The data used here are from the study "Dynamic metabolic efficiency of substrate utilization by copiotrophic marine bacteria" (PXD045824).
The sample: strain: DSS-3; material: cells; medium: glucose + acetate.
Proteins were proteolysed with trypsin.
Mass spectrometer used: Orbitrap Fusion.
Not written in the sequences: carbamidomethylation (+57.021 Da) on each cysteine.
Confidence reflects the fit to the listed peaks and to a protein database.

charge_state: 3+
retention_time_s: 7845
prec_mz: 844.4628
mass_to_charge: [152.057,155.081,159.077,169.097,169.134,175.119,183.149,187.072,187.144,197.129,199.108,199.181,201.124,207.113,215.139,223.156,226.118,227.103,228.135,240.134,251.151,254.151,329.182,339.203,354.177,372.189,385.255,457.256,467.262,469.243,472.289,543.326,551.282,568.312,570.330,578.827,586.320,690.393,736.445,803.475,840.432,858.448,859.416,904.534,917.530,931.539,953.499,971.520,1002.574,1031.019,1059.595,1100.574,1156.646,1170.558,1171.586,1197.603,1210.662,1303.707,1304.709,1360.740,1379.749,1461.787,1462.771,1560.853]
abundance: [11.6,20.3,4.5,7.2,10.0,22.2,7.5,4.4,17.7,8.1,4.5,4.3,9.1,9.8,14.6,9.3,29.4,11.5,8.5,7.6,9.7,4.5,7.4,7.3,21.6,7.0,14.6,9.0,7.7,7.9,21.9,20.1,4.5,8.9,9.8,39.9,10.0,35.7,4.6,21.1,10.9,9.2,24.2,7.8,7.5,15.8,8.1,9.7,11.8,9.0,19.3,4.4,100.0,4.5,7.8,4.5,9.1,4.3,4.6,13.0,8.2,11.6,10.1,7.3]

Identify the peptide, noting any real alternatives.
TLNSAVQSGIVTGFPGAQLFASPLR
Conf.: fairly high

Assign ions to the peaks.
int PG 155.08, int SA 159.08, y1 175.12, a2 187.14, b2-H2O 197.13, int VT 201.12, b2 215.14, int PGA 226.12, y4-NH3++ 228.14, b3 329.18, int PGAQ 354.18, int NSAV 372.19, y3 385.26, int PGAQL 467.26, b5-H2O 469.24, y4 472.29, y5 543.33, b6-H2O 568.31, y11++ 578.83, b6 586.32, y6 690.39, y7 803.48, y8 931.54, b10-H2O 953.50, b10 971.52, y9 1002.57, y10 1059.60, y11 1156.65, y12 1303.71, y12 13C 1304.71, y13 1360.74, y14 1461.79, y15 1560.85

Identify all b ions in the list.
b2, b3, b6 and b10.